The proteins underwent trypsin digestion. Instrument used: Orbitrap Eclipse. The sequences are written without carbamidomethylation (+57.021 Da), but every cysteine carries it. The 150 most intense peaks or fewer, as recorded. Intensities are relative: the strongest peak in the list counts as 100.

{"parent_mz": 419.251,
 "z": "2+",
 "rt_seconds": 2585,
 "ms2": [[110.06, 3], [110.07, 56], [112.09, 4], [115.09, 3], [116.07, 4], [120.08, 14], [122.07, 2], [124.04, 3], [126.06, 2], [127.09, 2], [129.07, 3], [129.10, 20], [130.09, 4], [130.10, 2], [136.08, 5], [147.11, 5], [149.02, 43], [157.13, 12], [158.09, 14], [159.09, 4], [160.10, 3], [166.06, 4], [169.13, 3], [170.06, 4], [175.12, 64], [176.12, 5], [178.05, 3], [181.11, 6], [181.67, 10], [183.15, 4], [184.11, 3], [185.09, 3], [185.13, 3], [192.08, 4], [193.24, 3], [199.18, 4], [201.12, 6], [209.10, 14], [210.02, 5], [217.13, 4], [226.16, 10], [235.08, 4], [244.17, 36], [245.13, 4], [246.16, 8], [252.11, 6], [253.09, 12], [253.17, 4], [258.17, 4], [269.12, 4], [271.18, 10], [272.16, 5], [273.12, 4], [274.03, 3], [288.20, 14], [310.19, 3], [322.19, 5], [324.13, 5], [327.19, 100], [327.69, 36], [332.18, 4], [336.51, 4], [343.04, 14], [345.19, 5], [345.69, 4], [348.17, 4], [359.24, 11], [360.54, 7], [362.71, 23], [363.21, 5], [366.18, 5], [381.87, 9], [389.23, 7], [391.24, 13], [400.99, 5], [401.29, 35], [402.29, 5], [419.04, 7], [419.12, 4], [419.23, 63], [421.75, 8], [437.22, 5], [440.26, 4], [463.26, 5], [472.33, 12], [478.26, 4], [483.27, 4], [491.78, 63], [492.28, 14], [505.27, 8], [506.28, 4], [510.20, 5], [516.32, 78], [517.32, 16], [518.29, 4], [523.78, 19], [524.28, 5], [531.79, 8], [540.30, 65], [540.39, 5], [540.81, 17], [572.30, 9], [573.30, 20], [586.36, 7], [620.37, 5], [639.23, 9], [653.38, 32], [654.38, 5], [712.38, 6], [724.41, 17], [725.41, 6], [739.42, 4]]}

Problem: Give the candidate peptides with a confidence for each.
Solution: LAHDLLR
Conf.: 99%

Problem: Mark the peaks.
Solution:
110.07: imm H
112.09: imm R-NH3
157.13: a2
158.09: y1-NH3
175.12: y1
176.12: y1 iso1
181.11: internal-AH-CO
185.13: b2
209.10: internal-AH
253.09: internal-HD
271.18: y2-NH3
288.20: y2
322.19: b3
324.13: internal-AHD
327.19: y5 2+
327.69: y5 2+ iso1
362.71: y6 2+
363.21: y6 2+ iso1
366.18: internal-HDL
401.29: y3
402.29: y3 iso1
437.22: b4
516.32: y4
517.32: y4 iso1
653.38: y5
654.38: y5 iso1
724.41: y6

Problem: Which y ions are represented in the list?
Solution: y1, y2, y3, y4, y5 and y6.